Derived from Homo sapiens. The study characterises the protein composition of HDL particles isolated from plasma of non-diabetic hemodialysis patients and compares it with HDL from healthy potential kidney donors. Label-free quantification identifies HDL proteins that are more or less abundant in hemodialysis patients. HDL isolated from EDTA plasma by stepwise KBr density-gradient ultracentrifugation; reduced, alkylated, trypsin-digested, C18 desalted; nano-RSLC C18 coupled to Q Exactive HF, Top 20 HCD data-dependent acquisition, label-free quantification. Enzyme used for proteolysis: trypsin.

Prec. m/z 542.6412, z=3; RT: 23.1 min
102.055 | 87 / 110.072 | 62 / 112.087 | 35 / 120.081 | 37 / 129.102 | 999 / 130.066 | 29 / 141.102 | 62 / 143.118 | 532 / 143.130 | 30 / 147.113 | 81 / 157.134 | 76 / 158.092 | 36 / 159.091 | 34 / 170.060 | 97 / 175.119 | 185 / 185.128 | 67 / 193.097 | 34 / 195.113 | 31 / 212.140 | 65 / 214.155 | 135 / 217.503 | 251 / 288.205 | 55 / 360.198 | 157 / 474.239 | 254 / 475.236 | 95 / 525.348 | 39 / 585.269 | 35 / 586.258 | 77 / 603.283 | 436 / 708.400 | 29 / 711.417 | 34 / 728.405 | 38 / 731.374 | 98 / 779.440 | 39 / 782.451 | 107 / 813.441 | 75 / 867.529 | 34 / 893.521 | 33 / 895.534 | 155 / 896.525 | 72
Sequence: LAARLE(cam)ALKENGGAR (prob. 60%); alternatively (cam)-LAARLEALKENGGAR (prob. 30%)
Protein match: Apolipoprotein A-I (APOA1, P02647) | Organism: Homo sapiens
Fragment ions, assuming the first:
102.055 | 87 imm. E / 110.072 | 62 none / 112.087 | 35 imm. R-NH3 / 120.081 | 37 none / 129.102 | 999 none / 130.066 | 29 none / 141.102 | 62 none / 143.118 | 532 none / 143.130 | 30 none / 147.113 | 81 none / 157.134 | 76 a(2) / 158.092 | 36 y(1)-NH3 / 159.091 | 34 none / 170.060 | 97 none / 175.119 | 185 y(1) / 185.128 | 67 b(2) / 193.097 | 34 none / 195.113 | 31 none / 212.140 | 65 none / 214.155 | 135 none / 217.503 | 251 none / 288.205 | 55 none / 360.198 | 157 y(4) / 474.239 | 254 y(5) / 475.236 | 95 none / 525.348 | 39 b(5) / 585.269 | 35 y(6)-H2O / 586.258 | 77 y(6)-NH3 / 603.283 | 436 y(6) / 708.400 | 29 none / 711.417 | 34 b(6) / 728.405 | 38 none / 731.374 | 98 y(7) / 779.440 | 39 none / 782.451 | 107 b(7) / 813.441 | 75 none / 867.529 | 34 none / 893.521 | 33 none / 895.534 | 155 b(8) / 896.525 | 72 none